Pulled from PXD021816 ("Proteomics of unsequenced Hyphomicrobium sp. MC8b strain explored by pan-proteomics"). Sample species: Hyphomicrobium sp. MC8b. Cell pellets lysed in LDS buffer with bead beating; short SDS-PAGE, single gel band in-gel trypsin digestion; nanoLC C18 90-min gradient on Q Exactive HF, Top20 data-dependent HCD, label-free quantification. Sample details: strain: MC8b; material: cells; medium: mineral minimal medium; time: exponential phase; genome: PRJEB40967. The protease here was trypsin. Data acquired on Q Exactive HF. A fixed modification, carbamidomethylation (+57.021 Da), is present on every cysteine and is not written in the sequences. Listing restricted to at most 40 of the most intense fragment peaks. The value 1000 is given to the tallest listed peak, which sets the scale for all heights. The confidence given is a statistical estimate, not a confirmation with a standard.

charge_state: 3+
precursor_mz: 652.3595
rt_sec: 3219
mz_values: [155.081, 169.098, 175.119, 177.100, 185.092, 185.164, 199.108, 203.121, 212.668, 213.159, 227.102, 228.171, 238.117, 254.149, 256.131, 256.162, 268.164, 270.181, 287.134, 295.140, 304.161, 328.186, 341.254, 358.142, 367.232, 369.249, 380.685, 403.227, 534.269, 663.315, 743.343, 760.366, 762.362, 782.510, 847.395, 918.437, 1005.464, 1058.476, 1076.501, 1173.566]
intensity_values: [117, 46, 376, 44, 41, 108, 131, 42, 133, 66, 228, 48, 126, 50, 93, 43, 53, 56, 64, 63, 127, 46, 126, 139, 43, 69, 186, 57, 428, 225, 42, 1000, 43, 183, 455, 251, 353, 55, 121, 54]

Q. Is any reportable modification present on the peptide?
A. Yes. Modification list: oxidation on M16.

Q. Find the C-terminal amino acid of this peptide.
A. Residue: arginine (R).

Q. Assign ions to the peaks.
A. 175.119: y1 | 304.161: y2 | 403.227: y3 | 847.395: y7 | 918.437: y8 | 1005.464: y9 | 1076.501: y10 | 1173.566: y11 | 228.171: b2 | 341.254: b3 | 782.510: b8 | 287.134: y2-NH3 | 238.117: int. PAS-H2O | 256.131: int. PAS | 268.164: int. LGP

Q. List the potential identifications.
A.
- VKIVATLGPASAAPEM[Oxidation]VER, probability 85%
- VKIVATLGPASAAP[Oxidation]EMVER, probability 15%
The peaks do not settle the modification site.

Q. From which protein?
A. Pyruvate kinase (HYPDE_36823, N0BF41, Hyphomicrobium denitrificans), residues 7 to 25.